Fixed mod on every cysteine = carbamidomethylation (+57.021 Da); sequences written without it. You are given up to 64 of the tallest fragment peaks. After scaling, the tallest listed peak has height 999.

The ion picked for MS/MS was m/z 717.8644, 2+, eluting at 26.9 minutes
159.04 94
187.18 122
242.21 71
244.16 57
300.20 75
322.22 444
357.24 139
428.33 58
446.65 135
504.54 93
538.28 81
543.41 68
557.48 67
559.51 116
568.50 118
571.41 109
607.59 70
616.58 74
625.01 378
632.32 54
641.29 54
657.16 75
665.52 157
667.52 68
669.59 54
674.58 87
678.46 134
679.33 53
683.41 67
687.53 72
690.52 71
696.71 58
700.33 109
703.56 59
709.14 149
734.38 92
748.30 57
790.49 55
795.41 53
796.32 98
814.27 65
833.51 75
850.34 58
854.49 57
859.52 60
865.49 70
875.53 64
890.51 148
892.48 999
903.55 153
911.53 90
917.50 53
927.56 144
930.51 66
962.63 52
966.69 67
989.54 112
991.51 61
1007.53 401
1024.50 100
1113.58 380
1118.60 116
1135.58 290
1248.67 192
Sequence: SVLQDPEKTDFR (confidence 99%)
Calculated mass: 1433.7151 Da
Explained intensity: 60%
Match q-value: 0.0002
Peaks accounted for:
159.04  a2
187.18  b2
300.20  b3
322.22  y2
428.33  b4
446.65  y7++
504.54  y8++
538.28  y4
543.41  b5
559.51  y9-H2O++
568.50  y9++
625.01  y10++
665.52  y11-H2O++
674.58  y11++
709.14  prec-H2O++
795.41  y6
875.53  y7-NH3
892.48  y7
989.54  y8-H2O
1007.53  y8
1113.58  b10
1118.60  y9-NH3
1135.58  y9
1248.67  y10

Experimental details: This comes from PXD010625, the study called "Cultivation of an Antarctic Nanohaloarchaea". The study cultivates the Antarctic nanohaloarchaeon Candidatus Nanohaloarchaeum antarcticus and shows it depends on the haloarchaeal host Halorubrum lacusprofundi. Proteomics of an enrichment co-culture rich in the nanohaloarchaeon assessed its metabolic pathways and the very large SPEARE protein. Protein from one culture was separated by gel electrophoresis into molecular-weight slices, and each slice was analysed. The sample: run type: fraction series; organism: Candidatus Nanohaloarchaeum antarcticus with Halorubrum lacusprofundi (enrichment co-culture); material: cells (whole cell protein extract); extract: SDS-PAGE gel slice, in-gel trypsin digest; fraction: gel slice 52-95 kDa. enzyme=trypsin. For these measurements the instrument was Orbitrap Fusion Lumos. Fragment tolerance: 0.5 m/z.